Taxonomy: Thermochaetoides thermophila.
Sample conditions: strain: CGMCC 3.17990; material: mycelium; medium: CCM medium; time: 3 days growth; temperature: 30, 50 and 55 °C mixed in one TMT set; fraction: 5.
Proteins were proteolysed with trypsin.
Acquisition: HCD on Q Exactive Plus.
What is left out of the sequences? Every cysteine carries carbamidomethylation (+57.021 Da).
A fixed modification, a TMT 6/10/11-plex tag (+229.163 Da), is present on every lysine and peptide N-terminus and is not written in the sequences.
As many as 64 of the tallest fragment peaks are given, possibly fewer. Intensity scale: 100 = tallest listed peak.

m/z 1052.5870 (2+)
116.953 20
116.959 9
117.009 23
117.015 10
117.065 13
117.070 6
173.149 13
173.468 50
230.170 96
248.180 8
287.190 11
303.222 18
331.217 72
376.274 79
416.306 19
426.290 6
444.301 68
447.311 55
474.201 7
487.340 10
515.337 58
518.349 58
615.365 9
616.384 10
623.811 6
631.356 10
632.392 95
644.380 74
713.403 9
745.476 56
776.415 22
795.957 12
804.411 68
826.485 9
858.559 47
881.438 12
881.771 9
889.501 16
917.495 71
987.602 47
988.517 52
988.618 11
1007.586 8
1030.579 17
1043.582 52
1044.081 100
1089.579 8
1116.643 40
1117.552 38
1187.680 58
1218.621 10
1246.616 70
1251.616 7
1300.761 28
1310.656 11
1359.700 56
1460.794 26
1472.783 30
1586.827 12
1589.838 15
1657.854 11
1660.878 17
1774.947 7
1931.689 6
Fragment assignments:
376.274,y(1) +K
447.311,y(2) +A
518.349,y(3) +A
632.392,y(4) +N
745.476,y(5) +I
858.559,y(6) +L
987.602,y(7) +E
1116.643,y(8) +E
1187.680,y(9) +A
1300.761,y(10) +L
1460.794,y(11) +C
1589.838,y(12) +E
1660.878,y(13) +A
331.217,b(1) +T
444.301,b(2) +I
515.337,b(3) +A
644.380,b(4) +E
804.411,b(5) +C
917.495,b(6) +L
1246.616,b(9) +AEE
1359.700,b(10) +L
1472.783,b(11) +I
1586.827,b(12) +N
1657.854,b(13) +A
615.365,y(4)-17
426.290,b(2)-18
303.222,a(1)
416.306,a(2)
487.340,a(3)
616.384,a(4)
776.415,a(5)
889.501,a(6)
1218.621,a(9)
1043.582,p-18^2
1044.081,p-17^2
474.201,IAEC internal
230.170,cleaved tag
Proposed peptides:
#1 TIAECLAEELINAAK	0.99
Modifications: only the fixed ones; Molecular formula: C86[13C]8H160N20[15N]2O29S; Monoisotopic mass: 2103.1651 Da; Mass error: -2.7 ppm; Bond coverage: 14 of 14; Source protein: 40S ribosomal protein s5-like protein (CTHT_0015350, G0S1Z0); Species: Chaetomium thermophilum; Neutral mass: 2103.159 Da